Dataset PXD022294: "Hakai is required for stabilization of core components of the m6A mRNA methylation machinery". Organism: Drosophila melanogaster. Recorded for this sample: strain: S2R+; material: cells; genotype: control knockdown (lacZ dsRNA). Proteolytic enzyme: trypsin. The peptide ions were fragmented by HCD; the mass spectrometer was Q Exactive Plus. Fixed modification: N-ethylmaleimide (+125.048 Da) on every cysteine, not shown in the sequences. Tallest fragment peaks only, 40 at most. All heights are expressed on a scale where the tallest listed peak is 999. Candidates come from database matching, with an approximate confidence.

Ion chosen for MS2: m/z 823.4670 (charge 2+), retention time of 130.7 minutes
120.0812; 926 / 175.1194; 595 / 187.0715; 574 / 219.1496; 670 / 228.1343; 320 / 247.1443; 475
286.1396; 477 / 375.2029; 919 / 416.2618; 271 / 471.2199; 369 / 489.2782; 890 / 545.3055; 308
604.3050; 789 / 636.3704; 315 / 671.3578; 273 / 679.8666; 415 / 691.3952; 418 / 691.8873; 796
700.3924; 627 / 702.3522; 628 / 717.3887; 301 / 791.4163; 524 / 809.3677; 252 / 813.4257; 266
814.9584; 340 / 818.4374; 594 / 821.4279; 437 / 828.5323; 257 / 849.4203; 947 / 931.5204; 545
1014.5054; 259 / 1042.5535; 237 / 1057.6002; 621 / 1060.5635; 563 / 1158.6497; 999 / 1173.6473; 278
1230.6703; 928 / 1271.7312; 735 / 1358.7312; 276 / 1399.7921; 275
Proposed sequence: FVQLTNDKAELVIR (very strong)
Modified residues: none; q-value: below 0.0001; Observed mass: 1644.919 Da
Matched peaks:
1158.6497 → y10
120.0812 → imm(F)
375.2029 → b3
691.8873 → y12-NH3²⁺
1271.7312 → y11
219.1496 → a2
700.3924 → y12²⁺
1057.6002 → y9
175.1194 → y1
247.1443 → b2
691.3952 → y12-H2O²⁺
679.8666 → b12²⁺
814.9584 → prec-NH3²⁺
228.1343 → internal VQ
636.3704 → y11²⁺
1358.7312 → b12
1399.7921 → y12
671.3578 → b12-NH3²⁺
828.5323 → y7